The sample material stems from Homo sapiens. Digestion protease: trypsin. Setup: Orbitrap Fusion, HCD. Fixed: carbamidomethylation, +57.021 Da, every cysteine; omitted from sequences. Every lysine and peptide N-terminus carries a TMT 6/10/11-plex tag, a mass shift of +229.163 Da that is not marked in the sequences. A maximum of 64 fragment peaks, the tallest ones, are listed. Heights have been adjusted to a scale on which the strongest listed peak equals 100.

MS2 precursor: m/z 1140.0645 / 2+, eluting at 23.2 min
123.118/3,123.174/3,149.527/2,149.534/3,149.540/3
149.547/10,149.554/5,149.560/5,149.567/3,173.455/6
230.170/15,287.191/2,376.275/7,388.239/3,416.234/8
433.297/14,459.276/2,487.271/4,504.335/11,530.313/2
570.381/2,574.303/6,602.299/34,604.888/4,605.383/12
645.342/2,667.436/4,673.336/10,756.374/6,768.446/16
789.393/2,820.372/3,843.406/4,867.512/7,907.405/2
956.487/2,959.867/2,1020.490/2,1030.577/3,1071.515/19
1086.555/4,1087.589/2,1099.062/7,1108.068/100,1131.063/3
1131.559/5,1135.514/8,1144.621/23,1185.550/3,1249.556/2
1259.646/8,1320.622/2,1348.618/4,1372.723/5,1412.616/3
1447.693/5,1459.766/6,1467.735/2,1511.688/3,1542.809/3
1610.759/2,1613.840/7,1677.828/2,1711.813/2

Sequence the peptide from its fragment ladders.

Taking the precursor at m/z 1140.0645 with its charge of 2+, we get a neutral mass of 2278.114 Da.

y ladder, read from the C-terminal end, beginning with water plus a proton (19.018):
y1 376.275: +357.257 = K(+229.16)
y2 433.297: +57.022 = G
y3 504.335: +71.038 = A
y4 605.383: +101.048 = T
y5 768.446: +163.063 = Y
y6 867.512: +99.066 = V
y7 1030.577: +163.065 = Y
y8 1087.589: +57.012 = G
y9 1144.621: +57.032 = G
y10 1259.646: +115.025 = D
y11 1372.723: +113.077 = L/I
y12 1459.766: +87.043 = S
y14 1677.828: +218.062 = possibly A + M(+15.99), or M + S (order not shown)
From the last y ion to the intact peptide (MH+): 601.29 = residues not identified by this step

b fragments, read from the N-terminus, starting with one proton (1.007):
b1 287.191: +286.184 = G with the terminal +229.16
b2 416.234: +129.043 = E
b3 487.271: +71.037 = A
b4 602.299: +115.028 = D
b5 673.336: +71.037 = A
b6 820.372: +147.036 = M(+15.99)
b7 907.405: +87.033 = S
b8 1020.490: +113.085 = L/I
b9 1135.514: +115.024 = D
b(n) 1249.556: +114.042 = a gap consistent with N, or G + G
b(n) 1412.616: +163.060 = Y
b(n) 1511.688: +99.072 = V

Answer: the peptide is GEADAM[Oxidation]SLDGGYVYTAGK, with calculated mass 2278.119 Da. Caveat: nothing in these steps tells L from I.

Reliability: 0.99
Fragment assignments:
230.170,whole tag
287.191,b1
376.275,y1
388.239,a2
416.234,b2
433.297,y2
459.276,a3
487.271,b3
504.335,y3
574.303,a4
602.299,b4
605.383,y4
645.342,a5
673.336,b5
756.374,b6-64
768.446,y5
820.372,b6
843.406,b7-64
867.512,y6
907.405,b7
956.487,b8-64
1020.490,b8
1030.577,y7
1071.515,b9-64
1087.589,y8
1108.068,precursor-64^2
1131.063,precursor-18^2
1131.559,precursor-17^2
1135.514,b9
1144.621,y9
1249.556,b11
1259.646,y10
1348.618,b12-64
1372.723,y11
1412.616,b12
1447.693,b13-64
1459.766,y12
1511.688,b13
1542.809,y13-64
1610.759,b14-64
1613.840,y14-64
1677.828,y14